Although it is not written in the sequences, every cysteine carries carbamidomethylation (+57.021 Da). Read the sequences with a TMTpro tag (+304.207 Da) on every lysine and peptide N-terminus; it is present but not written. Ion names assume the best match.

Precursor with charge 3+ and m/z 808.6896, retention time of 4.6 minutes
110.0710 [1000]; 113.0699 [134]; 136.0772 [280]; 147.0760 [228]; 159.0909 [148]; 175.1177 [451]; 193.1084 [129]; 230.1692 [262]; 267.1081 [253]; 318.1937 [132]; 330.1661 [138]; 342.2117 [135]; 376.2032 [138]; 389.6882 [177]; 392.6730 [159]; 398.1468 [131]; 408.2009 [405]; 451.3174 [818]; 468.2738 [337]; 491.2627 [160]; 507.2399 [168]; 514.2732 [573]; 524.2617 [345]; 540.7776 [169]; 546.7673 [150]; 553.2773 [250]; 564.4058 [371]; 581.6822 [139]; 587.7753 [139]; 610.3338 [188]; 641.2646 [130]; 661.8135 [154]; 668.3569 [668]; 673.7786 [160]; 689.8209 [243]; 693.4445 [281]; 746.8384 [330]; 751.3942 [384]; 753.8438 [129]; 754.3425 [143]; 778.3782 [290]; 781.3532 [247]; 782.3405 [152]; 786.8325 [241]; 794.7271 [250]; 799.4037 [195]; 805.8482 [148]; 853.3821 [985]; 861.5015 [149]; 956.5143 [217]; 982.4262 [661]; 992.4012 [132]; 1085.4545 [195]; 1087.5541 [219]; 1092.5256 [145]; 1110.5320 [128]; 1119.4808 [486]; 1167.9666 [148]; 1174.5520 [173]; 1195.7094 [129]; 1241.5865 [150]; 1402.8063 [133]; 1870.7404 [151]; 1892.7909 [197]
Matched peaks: 175.1177 y1, 524.2617 y3, 782.3405 y5, 853.3821 y6, 982.4262 y7, 1119.4808 y8, 468.2738 b1, 668.3569 b3, 507.2399 y3-NH3, 673.7786 y10-H2O 2+, 1892.7909 y16-CH4SO, 751.3942 b4-CH4SO, 1110.5320 b8-CH4SO, 398.1468 int. MHE, 110.0710 Imm-H, 136.0772 Imm-Y, 159.0909 Imm-W
Peptide candidates:
* YEAM(ox)ASSNMHEAEEWYR, probability 0.90
* YEAMASSNM(ox)HEAEEWYR, probability 0.10
These differ only in where the modification sits.
Molecular formula: C98[13C]7H151N25[15N]2O35S2
Monoisotopic mass: 2423.0483 Da
Error: -0.5 ppm
Explained intensity: 40%
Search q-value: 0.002
Protein match: Glial fibrillary acidic protein (GFAP, P14136)
Location: 242-258
Species: Homo sapiens
Precursor neutral mass: 2423.047 Da

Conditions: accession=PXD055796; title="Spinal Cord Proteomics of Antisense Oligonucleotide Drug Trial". The sample was obtained from Homo sapiens. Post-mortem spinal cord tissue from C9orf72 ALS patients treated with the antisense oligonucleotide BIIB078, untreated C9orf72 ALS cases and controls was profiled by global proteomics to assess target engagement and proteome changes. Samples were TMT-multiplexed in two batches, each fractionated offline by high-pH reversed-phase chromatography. The protein sample was treated with trypsin for digestion. Spectra from Orbitrap Astral, fragmentation method HCD.